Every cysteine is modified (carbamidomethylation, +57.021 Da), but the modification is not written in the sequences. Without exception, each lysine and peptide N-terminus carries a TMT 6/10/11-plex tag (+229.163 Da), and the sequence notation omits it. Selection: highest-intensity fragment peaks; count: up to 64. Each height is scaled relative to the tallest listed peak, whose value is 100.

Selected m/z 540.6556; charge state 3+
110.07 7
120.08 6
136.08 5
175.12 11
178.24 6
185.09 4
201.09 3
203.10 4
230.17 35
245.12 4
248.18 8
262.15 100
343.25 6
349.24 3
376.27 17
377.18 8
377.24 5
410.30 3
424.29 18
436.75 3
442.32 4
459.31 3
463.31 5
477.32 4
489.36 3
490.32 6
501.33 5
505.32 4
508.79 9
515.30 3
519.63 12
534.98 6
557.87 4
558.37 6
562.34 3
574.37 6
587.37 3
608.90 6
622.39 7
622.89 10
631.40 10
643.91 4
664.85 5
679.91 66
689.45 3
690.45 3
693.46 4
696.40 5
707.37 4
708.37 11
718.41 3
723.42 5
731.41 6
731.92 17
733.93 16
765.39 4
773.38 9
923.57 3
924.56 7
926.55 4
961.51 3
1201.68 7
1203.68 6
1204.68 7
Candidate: FLKPGLEN(deam)SR
Match confidence: confident, 99%
Modifications: deamidation on N8 | Formula: C68[13C]8H124N16[15N]2O20 | Monoisotopic mass: 1618.9448 Da | Precursor mass error: +0.1 ppm | Bonds covered: 8 of 9 | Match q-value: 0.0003 | Protein: Sterol carrier protein 2 (SCP2, A0ABI7ZBT2) | Precursor neutral mass: 1618.945 Da | Residues the ladder does not order: P4-G5
Peak labels:
- Imm-F, 120.08
- y1, 175.12
- whole tag, 230.17
- y2-NH3, 245.12
- y2, 262.15
- a1, 349.24
- y3, 377.18
- b1, 377.24
- b3^2, 424.29
- b2, 490.32
- b5^2, 501.33
- precursor-NH3^3, 534.98
- b6^2, 557.87
- b7^2, 622.39
- b7^2 M+1, 622.89
- b8^2, 679.91
- b9^2, 723.42
- y7, 773.38

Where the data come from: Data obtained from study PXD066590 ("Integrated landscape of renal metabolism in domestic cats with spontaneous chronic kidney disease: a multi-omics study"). Taxonomy: Felis catus. Sample details: material: kidney cortex. Protease: trypsin. Mass spectrometer used: Orbitrap Fusion Lumos.